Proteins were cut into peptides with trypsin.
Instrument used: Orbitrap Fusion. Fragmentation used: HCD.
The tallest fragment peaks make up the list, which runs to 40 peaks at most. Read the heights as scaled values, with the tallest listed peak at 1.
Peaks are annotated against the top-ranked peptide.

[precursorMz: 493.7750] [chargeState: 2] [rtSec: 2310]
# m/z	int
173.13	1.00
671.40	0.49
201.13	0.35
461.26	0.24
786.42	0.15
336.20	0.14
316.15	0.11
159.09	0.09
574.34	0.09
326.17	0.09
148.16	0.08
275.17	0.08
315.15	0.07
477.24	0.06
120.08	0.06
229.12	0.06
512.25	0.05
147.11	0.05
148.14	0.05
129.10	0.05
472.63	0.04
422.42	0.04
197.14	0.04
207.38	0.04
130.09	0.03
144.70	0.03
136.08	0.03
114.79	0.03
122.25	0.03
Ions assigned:
y1: 147.11
y2: 275.17
y3: 461.26
y4: 574.34
y5: 671.40
y5 2+: 336.20
y6: 786.42
b2: 201.13
b3: 316.15
y1-H2O: 129.10
y1-NH3: 130.09
a2: 173.13
LD internal: 229.12
WQ internal: 315.15
LDP internal: 326.17
DPIW internal: 512.25
Imm-W: 159.09
Assignment: SLDPIWQK (0.99)
Formula: C46H71N11O13 | Calculated mass: 985.5233 Da | Intensity explained: 85% | Backbone bonds with an ion: 6 of 7 | Neutral mass: 985.535 Da | Stretches of unproven order: S1-L2